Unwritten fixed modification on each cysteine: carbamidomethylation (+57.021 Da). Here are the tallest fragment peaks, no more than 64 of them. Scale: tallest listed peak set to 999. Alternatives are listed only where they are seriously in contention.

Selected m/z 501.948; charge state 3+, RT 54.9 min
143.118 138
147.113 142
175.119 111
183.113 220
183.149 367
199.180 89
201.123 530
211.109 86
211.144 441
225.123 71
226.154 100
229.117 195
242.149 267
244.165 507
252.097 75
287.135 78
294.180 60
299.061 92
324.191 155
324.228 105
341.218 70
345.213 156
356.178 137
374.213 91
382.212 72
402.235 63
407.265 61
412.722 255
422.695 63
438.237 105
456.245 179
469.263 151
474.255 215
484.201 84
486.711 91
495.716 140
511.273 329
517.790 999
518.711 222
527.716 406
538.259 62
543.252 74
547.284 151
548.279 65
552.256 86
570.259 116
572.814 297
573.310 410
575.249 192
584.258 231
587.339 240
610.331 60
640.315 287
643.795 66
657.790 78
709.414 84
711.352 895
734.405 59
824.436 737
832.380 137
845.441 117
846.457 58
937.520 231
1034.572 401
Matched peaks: 175.12 = y1 | 374.21 = y3 | 511.27 = y4 | 640.32 = y5 | 711.35 = y6 | 356.18 = y6(2+) | 824.44 = y7 | 412.72 = y7(2+) | 937.52 = y8 | 469.26 = y8(2+) | 1034.57 = y9 | 517.79 = y9(2+) | 229.12 = b2 | 572.81 = y10-H2O(2+) | 573.31 = y10-NH3(2+) | 211.11 = b2-H2O | 324.19 = b3-H2O | 201.12 = a2 | 183.15 = int(PL-CO) | 211.14 = int(PL) | 242.15 = int(LQ) | 324.23 = int(PLI) | 341.22 = int(VLQ)
ID: EVLQPLIAEHQAR - confident, 99%
Chemical formula: C66H110N20O20
Backbone bonds with an ion: 9 of 12
Protein match: Tryptophan--tRNA ligase, cytoplasmic (WARS1, P23381)
Taxon: Homo sapiens
Neutral mass: 1502.822 Da

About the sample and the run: The origin of the sample is Homo sapiens. Conditions of this sample: strain: NB4; material: cells; medium: RPMI-1640; method: label-free nanoLC-MS/MS, Q Exactive, Top10 HCD. Fragmentation by HCD.